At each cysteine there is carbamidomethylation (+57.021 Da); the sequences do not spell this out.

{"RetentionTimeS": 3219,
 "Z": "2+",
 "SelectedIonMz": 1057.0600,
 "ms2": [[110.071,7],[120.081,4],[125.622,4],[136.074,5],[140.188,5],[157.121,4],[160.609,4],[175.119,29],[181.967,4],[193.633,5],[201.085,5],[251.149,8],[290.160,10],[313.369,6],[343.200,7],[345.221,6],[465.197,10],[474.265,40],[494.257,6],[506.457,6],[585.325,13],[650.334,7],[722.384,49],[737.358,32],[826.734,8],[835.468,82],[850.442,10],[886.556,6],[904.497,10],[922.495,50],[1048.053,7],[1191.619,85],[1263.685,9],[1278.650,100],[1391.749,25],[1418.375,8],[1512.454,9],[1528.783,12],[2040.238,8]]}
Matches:
* ITGLAEHLSPLMLSTSWTR - 90%
Mods: none
Elemental formula: C94H153N25O28S
Calculated mass: 2112.1038 Da
Residues whose order the peaks leave open: I1-E6, P10-M12, S14-T18
Annotation:
  175.119 y1 +R
  737.358 y6
  850.442 y7 +L
  1191.619 y10 +PLM
  1278.650 y11 +S
  1528.783 y13 +HL
  585.325 b6
  722.384 b7 +H
  835.468 b8 +L
  922.495 b9 +S
  1263.685 b12 +PLM
  904.497 b9-H2O
  1048.053 p-H2O^2
  201.085 int(AE)
  251.149 int(HL)
  343.200 int(TGLA)
  110.071 Imm-H

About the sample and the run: organism=Homo sapiens. Note that fragmentation was by HCD.